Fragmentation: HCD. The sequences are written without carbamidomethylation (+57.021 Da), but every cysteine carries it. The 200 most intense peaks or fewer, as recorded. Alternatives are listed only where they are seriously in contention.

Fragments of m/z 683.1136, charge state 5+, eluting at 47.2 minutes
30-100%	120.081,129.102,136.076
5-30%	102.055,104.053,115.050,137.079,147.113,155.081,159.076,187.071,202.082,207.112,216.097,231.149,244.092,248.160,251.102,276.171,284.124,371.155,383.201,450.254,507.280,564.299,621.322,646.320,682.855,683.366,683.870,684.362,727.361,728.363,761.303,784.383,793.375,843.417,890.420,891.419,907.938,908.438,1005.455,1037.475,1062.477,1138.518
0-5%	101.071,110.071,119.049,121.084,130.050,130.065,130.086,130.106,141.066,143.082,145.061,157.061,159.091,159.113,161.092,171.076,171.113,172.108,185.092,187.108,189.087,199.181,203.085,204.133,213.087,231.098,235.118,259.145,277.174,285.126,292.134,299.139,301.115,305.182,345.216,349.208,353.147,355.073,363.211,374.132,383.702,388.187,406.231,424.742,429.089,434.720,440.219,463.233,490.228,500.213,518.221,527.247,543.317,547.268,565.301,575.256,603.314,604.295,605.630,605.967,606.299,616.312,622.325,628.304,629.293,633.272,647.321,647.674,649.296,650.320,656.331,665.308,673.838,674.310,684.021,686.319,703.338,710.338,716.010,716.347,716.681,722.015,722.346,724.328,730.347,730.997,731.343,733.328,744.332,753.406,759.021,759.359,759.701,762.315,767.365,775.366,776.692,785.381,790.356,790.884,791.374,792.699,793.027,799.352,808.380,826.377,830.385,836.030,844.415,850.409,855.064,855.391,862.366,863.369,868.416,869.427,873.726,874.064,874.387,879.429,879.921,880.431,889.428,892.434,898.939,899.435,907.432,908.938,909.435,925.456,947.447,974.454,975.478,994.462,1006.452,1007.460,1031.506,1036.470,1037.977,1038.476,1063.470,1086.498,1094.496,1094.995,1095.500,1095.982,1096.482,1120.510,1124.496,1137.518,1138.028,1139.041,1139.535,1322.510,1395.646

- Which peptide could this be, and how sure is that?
  FKPGESFGGETSNSGDPHKGFSVDYYNTTTKG
Assignment confidence: 0.99

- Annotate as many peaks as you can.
  102.06 → Imm-E
110.07 → Imm-H
120.08 → Imm-F
121.08 → Imm-F M+1
136.08 → Imm-Y
137.08 → Imm-Y M+1
187.11 → y2-NH3
204.13 → y2
207.11 → b4-NH3^2
244.09 → int. GGE
259.15 → b2-NH3
276.17 → b2
277.17 → b2 M+1
284.12 → int. PGE
285.13 → int. PGE M+1
305.18 → y3
363.21 → int. PHK
371.16 → int. PGES
374.13 → int. NSGD
388.19 → b7-H2O^2
406.23 → y4
507.28 → y5
518.22 → int. PGESF
603.31 → y6-H2O
604.30 → y6-NH3
605.63 → y16^3
605.97 → y16^3 M+1
606.30 → y16^3 M+2
621.32 → y6
622.33 → y6 M+1
628.30 → b6-H2O
629.29 → b6-NH3
646.32 → b6
647.32 → b6 M+1
759.02 → y21^3
759.36 → y21^3 M+1
767.37 → y7-NH3
784.38 → y7
785.38 → y7 M+1
790.88 → y14^2
792.70 → y22^3
793.03 → y22^3 M+1
799.35 → b16^2
850.41 → b8
873.73 → y25^3
874.06 → y25^3 M+1
889.43 → b9-H2O
898.94 → y16-H2O^2
899.44 → y16-H2O^2 M+1
907.43 → b9
907.94 → y16^2
908.44 → y16^2 M+1
908.94 → y16^2 M+2
909.44 → y16^2 M+3
947.45 → y8
1036.47 → b10
1037.48 → y19^2
1037.98 → y19^2 M+1
1038.48 → y19^2 M+2
1062.48 → y9
1094.50 → y20^2
1095.00 → y20^2 M+1
1095.50 → y20^2 M+2
1120.51 → b11-NH3
1137.52 → b11
1395.65 → y12

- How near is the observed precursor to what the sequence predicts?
  Calculated m/z: 683.1138; error: -0.3 ppm.

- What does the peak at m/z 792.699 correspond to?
  The ion y22^3 accounts for m/z 792.699: the last 22 residues (TSNSGDPHKGFSVDYYNTTTKG), charge 3+.

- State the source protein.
  A-kinase anchor protein 3 (AKAP3, O75969), residues 61 to 92.

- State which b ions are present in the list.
  b2, b6, b8, b9, b10, b11 and b16.